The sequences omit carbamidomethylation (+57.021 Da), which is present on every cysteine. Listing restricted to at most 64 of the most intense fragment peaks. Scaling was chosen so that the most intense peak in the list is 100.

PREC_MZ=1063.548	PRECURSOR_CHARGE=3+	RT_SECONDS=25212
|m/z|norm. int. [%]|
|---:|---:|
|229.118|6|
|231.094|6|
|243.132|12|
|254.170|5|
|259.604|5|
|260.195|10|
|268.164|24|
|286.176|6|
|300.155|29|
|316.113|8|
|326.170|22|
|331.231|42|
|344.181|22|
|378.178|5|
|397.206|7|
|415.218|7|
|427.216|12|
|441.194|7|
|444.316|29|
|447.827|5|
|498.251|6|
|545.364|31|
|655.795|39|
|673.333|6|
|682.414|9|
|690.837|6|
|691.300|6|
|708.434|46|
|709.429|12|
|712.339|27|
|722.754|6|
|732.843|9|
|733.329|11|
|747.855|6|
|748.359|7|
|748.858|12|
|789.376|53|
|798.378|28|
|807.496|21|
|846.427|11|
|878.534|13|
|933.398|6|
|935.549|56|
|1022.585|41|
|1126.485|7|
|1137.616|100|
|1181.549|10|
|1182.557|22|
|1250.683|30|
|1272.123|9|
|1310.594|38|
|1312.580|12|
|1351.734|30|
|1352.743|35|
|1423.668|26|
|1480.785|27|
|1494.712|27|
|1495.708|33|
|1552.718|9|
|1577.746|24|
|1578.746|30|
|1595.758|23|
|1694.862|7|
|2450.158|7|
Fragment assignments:
260.195 y(2)
331.231 y(3)
444.316 y(4)
545.364 y(5)
708.434 y(6)
807.496 y(7)
878.534 y(8)
935.549 y(9)
1022.585 y(10)
1137.616 y(11)
1250.683 y(12)
1351.734 y(13)
1480.785 y(14)
300.155 b(3)
673.333 b(6)
1181.549 b(10)
1310.594 b(11)
655.795 b(11)++
1423.668 b(12)
712.339 b(12)++
1494.712 b(13)
747.855 b(13)++
1595.758 b(14)
798.378 b(14)++
1577.746 b(14)-H2O
789.376 b(14)-H2O++
1182.557 b(22)-H2O++
229.118 int DL
243.132 int LE
268.164 int LAT-H2O
286.176 int LAT
326.170 int TIE-H2O
344.181 int TIE
415.218 int ELAT
748.359 b(13)++ isotope
748.858 b(13)++ 2nd isotope
1352.743 y(13) isotope
1495.708 b(13) isotope
1578.746 b(14)-H2O isotope
Best candidate: LADLMEEHLEELATIETLDSGAVYTLALK
How sure: near certain, 99%
Lower-ranked matches: -
PTMs: none
Chemical formula: C141H230N32O49S
Intensity explained: 84%
Cleavages seen: 20 of 28
Protein: 10-formyltetrahydrofolate dehydrogenase (TRIADDRAFT_37496, B3RUH8)
Residues: 510-538
Stretches of unproven order: L1-D3, L4-E6, E7-E10, L28-K29

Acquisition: Organism: Trichoplax sp. H2. The sample: material: whole animals. Proteins were cut into peptides with trypsin. MS/MS on Q Exactive, fragmentation by HCD.